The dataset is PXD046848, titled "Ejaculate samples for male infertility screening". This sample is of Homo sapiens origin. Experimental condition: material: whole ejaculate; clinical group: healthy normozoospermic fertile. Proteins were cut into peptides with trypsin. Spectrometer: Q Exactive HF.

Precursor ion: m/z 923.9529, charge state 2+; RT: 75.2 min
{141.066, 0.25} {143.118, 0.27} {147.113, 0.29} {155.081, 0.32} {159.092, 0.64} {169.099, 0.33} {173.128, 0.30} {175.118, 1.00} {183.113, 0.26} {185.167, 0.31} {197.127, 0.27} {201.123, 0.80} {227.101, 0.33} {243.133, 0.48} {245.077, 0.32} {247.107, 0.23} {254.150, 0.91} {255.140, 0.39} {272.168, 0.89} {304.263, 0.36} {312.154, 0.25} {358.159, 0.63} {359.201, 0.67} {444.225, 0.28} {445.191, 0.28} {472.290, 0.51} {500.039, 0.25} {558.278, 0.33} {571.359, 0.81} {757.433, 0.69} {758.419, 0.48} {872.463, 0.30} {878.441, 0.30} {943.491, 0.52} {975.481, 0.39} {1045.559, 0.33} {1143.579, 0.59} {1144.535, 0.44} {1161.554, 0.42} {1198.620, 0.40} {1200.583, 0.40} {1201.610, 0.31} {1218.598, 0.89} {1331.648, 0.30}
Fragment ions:
141.066,b2-H2O+
159.092,imm(W)
173.128,int(SL-CO)
175.118,y1+
183.113,int(SL-H2O)
201.123,int(SL)
243.133,int(LE)
245.077,int(ED)
254.150,b3-H2O+
255.140,y2-NH3+
272.168,y2+
358.159,int(LED)
359.201,y3+
445.191,int(SLED)
472.290,y4+
571.359,y5+
757.433,y6+
872.463,y7+
943.491,y8+
1143.579,y9-H2O+
1144.535,y9-NH3+
1161.554,y9+
1200.583,y10-H2O+
1218.598,y10+
1331.648,y11+
Sequence: ASLEDLGW(diox)ADWVLSPR 0.85
Elemental formula: C83H123N21O27
Precursor mass error: +0.8 ppm
Explained intensity: 69%
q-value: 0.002
Observed mass: 1845.891 Da
Order not fixed by the main ion series: A1-D5